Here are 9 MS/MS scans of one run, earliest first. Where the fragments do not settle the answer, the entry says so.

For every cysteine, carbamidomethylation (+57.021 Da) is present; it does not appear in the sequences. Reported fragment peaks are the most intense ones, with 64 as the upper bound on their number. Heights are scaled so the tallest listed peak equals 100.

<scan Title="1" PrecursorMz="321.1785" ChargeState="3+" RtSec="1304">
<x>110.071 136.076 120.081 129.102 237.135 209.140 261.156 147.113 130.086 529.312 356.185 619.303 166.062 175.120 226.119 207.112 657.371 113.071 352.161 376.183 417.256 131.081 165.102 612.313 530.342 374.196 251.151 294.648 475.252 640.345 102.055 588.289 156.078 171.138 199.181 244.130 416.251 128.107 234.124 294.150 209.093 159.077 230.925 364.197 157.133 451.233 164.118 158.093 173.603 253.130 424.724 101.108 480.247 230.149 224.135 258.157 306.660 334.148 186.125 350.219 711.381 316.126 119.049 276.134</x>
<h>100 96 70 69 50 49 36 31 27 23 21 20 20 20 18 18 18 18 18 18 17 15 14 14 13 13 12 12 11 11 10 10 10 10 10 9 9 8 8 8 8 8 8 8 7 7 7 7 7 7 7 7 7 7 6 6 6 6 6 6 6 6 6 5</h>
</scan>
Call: IHVHVDNK
Estimated confidence: near certain, 99%
Competing matches: n/a
Calculated monoisotopic mass: 960.5141 Da | Precursor error: -0.5 ppm | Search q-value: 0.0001 | Source protein: Coatomer subunit delta (COPD, D2Y4R5) | Organism: Bombyx mori
Fragment annotation:
* 101.11 = immonium K
* 110.07 = immonium H
* 129.10 = y1-H2O
* 130.09 = y1-NH3
* 131.08 = y2 2+
* 147.11 = y1
* 244.13 = y2-NH3
* 251.15 = b2
* 261.16 = y2
* 306.66 = y5 2+
* 350.22 = b3
* 352.16 = int HVD
* 374.20 = int HVH
* 376.18 = y3
* 424.72 = y7 2+
* 451.23 = int VHVD
* 475.25 = y4
* 612.31 = y5
* 711.38 = y6

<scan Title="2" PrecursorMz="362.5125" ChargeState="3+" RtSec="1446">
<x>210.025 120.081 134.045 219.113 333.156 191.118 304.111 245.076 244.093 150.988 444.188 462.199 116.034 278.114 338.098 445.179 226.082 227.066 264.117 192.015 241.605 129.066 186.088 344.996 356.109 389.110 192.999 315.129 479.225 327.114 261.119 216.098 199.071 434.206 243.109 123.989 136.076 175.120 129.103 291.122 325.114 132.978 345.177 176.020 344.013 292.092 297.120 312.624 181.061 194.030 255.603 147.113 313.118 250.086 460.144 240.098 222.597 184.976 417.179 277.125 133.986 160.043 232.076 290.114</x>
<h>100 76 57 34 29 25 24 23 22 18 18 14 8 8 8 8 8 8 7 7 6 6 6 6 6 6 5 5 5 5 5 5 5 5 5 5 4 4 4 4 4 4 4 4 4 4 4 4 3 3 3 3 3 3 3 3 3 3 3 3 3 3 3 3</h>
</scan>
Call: ILDSESHER
Estimated confidence: toss-up, 60%
Competing matches: n/a
Fragment annotation:
* 175.12 = y1

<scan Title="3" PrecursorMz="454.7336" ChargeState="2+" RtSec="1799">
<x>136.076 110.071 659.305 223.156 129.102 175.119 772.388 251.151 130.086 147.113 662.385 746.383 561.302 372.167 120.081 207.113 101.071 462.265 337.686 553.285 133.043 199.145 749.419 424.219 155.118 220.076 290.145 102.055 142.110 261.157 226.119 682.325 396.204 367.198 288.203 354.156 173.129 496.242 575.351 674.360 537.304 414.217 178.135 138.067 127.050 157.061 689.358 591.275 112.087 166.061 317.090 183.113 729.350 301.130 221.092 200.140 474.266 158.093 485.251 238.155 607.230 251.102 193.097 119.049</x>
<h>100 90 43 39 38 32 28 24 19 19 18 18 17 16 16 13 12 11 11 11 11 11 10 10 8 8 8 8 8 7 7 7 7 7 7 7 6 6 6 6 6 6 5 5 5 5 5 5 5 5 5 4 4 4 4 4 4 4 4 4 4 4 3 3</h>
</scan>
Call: AYHIYNK
Estimated confidence: near certain, 99%
Competing matches: n/a
Calculated monoisotopic mass: 907.4552 Da | Precursor error: -2.8 ppm | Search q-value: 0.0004
Fragment annotation:
* 110.07 = immonium H
* 129.10 = y1-H2O
* 130.09 = y1-NH3
* 136.08 = immonium Y
* 147.11 = y1
* 207.11 = a2
* 261.16 = y2
* 337.69 = y5 2+
* 354.16 = b3-H2O
* 372.17 = b3
* 414.22 = int YHI
* 424.22 = y3
* 485.25 = b4
* 537.30 = y4
* 674.36 = y5

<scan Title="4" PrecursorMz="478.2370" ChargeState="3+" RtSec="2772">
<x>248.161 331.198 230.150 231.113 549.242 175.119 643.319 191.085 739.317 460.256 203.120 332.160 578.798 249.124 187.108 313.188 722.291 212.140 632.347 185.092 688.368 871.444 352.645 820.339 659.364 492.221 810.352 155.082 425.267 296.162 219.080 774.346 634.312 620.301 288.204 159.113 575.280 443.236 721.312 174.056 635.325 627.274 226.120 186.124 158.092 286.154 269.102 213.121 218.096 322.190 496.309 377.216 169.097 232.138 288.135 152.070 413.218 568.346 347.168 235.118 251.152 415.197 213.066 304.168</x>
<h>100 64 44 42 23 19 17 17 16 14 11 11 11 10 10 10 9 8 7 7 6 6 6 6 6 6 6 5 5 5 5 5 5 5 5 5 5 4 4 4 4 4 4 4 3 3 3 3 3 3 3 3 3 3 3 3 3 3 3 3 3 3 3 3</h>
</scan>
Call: FEERPDYAHLR
Estimated confidence: very likely, 90%
Competing matches: n/a
Calculated monoisotopic mass: 1431.6895 Da | Precursor error: -0.2 ppm | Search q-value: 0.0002 | Source protein: non-specific serine/threonine protein kinase (692728, Q56R81) | Organism: Bombyx mori
Fragment annotation:
* 158.09 = y1-NH3
* 175.12 = y1
* 249.12 = a2
* 288.20 = y2
* 425.27 = y3
* 578.80 = y9 2+
* 634.31 = y10-H2O 2+
* 643.32 = y10 2+
* 659.36 = y5
* 774.35 = b6
* 871.44 = y7

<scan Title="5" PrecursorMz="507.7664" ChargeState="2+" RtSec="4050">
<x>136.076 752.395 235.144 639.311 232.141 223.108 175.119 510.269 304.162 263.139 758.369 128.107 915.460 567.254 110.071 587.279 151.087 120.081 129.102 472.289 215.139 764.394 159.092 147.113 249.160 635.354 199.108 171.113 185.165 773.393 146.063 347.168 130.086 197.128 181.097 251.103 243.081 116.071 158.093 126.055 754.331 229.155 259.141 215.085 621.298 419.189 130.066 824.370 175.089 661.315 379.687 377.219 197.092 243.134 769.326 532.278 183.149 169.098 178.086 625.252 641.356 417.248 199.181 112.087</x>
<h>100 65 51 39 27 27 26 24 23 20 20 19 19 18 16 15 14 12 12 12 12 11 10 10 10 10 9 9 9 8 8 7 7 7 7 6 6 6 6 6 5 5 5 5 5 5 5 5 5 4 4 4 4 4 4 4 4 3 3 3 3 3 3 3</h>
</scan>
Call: VYIESFTR
Estimated confidence: near certain, 99%
Competing matches: n/a
Calculated monoisotopic mass: 1013.5182 Da | Precursor error: +0.1 ppm | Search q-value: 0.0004
Fragment annotation:
* 112.09 = immonium R-NH3
* 120.08 = immonium F
* 136.08 = immonium Y
* 158.09 = y1-NH3
* 175.12 = y1
* 215.14 = int IE-CO
* 235.14 = a2
* 243.13 = int IE
* 259.14 = y2-NH3
* 263.14 = b2
* 510.27 = y4
* 621.30 = y5-H2O
* 639.31 = y5
* 752.40 = y6
* 915.46 = y7

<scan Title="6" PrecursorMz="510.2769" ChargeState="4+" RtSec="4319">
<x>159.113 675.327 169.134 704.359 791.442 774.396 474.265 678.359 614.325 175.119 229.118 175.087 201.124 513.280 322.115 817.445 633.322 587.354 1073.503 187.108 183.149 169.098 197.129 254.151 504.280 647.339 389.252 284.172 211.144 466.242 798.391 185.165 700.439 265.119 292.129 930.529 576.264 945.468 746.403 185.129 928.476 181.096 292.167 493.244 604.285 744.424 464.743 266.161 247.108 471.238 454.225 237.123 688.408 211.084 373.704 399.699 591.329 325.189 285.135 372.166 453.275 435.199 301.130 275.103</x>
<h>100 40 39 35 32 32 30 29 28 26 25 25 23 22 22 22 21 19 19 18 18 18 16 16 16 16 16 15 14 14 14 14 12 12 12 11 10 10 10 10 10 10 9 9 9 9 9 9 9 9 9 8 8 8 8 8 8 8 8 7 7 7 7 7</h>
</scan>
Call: SVYKPILEYQLAEDGGKK
Estimated confidence: very likely, 90%
Competing matches: n/a
Calculated monoisotopic mass: 2037.0783 Da | Precursor error: +0.1 ppm | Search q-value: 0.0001 | Source protein: Apolipophorin protein (I, G1UIS8) | Organism: Bombyx mori
Fragment annotation:
* 159.11 = a2
* 169.10 = b2-H2O
* 187.11 = b2
* 389.25 = y4
* 453.28 = int PILE
* 464.74 = y9-NH3 2+
* 504.28 = y5
* 633.32 = y6
* 688.41 = b6
* 704.36 = y7
* 817.45 = y8
* 928.48 = y9-NH3
* 930.53 = b8

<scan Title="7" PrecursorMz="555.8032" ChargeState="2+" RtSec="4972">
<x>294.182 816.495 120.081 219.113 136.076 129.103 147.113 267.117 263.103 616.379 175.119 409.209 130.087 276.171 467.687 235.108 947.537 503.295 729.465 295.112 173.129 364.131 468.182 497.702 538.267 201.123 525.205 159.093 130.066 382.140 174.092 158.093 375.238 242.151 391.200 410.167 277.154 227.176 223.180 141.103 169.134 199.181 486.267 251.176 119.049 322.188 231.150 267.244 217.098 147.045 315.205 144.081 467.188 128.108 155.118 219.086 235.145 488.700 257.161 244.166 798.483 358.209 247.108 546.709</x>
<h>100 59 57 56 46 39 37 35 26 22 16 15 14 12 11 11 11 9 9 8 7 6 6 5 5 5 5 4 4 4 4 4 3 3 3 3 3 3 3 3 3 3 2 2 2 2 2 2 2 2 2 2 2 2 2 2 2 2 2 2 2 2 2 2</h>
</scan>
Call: YMSILQTVR
Estimated confidence: near certain, 99%
Competing matches: n/a
Calculated monoisotopic mass: 1109.5903 Da | Precursor error: +1.4 ppm | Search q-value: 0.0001 | Source protein: Vitellogenin domain-containing protein (101743290, A0A8R2M810) | Organism: Bombyx mori
Fragment annotation:
* 136.08 = immonium Y
* 158.09 = y1-NH3
* 175.12 = y1
* 257.16 = y2-NH3
* 267.12 = a2
* 295.11 = b2
* 358.21 = y3-NH3
* 364.13 = b3-H2O
* 375.24 = y3
* 382.14 = b3
* 486.27 = y4-NH3
* 503.30 = y4
* 616.38 = y5
* 729.47 = y6
* 798.48 = y7-H2O
* 816.50 = y7
* 947.54 = y8

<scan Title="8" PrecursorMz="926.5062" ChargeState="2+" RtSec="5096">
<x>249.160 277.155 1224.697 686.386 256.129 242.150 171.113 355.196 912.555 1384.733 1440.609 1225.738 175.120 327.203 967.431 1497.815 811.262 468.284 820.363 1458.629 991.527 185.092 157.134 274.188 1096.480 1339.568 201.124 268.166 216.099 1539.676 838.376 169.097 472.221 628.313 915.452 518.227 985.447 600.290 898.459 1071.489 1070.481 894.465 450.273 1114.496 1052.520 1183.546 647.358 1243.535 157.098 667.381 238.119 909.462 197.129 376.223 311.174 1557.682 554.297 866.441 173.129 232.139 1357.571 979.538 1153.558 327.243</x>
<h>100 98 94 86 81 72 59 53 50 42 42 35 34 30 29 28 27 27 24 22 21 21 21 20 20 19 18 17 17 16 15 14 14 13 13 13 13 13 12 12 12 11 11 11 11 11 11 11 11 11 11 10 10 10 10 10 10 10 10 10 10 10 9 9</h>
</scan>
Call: SPAVLCPSQPQSLQIVK
Estimated confidence: very likely, 90%
Competing matches: n/a
Calculated monoisotopic mass: 1850.9924 Da | Precursor error: +2.9 ppm | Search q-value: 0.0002 | Source protein: beta-N-acetylhexosaminidase (A0A8R2AIL7) | Organism: Bombyx mori
Fragment annotation:
* 157.10 = a2
* 185.09 = b2
* 238.12 = b3-H2O
* 256.13 = b3
* 268.17 = int PAV
* 327.20 = a4
* 355.20 = b4
* 450.27 = b5-H2O
* 468.28 = b5
* 554.30 = int PQSLQ
* 628.31 = b6
* 667.38 = int PQSLQI
* 912.56 = y8
* 1224.70 = y11
* 1384.73 = y12
* 1497.82 = y13

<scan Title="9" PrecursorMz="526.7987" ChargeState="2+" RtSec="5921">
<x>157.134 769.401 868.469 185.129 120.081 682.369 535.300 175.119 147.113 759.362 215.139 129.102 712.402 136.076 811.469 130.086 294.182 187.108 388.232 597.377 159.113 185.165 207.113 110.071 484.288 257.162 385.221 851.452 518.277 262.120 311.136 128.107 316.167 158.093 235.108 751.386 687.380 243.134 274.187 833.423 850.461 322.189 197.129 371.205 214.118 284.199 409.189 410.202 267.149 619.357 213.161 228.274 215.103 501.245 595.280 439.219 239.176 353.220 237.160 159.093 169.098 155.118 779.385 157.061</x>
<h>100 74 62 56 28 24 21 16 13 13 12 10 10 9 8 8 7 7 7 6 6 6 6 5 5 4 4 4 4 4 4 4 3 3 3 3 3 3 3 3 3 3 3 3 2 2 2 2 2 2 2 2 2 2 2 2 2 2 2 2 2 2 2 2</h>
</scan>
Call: AIVSFFNVR
Estimated confidence: near certain, 99%
Competing matches: n/a
Calculated monoisotopic mass: 1051.5815 Da | Precursor error: +1.3 ppm | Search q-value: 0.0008 | Source protein: RRM domain-containing protein (A0A8R1WGM9) | Organism: Bombyx mori
Fragment annotation:
* 120.08 = immonium F
* 157.13 = a2
* 158.09 = y1-NH3
* 159.11 = int VS-CO
* 169.10 = int VS-H2O
* 175.12 = y1
* 185.13 = b2
* 185.17 = int IV-CO
* 187.11 = int VS
* 207.11 = int SF-CO
* 213.16 = int IV
* 214.12 = int NV
* 235.11 = int SF
* 257.16 = y2-NH3
* 262.12 = int FN
* 274.19 = y2
* 284.20 = b3
* 353.22 = b4-H2O
* 371.21 = y3-NH3
* 388.23 = y3
* 409.19 = int FFN
* 535.30 = y4
* 682.37 = y5
* 751.39 = y6-H2O
* 769.40 = y6
* 850.46 = y7-H2O
* 868.47 = y7

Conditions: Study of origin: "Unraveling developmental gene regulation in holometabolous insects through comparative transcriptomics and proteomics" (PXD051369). organism=Bombyx mori. The sample: material: whole animal; time: egg, freshly laid (white); stage: egg. The proteins underwent trypsin digestion. Fragmentation was carried out by HCD, with Orbitrap Exploris 480 as the instrument.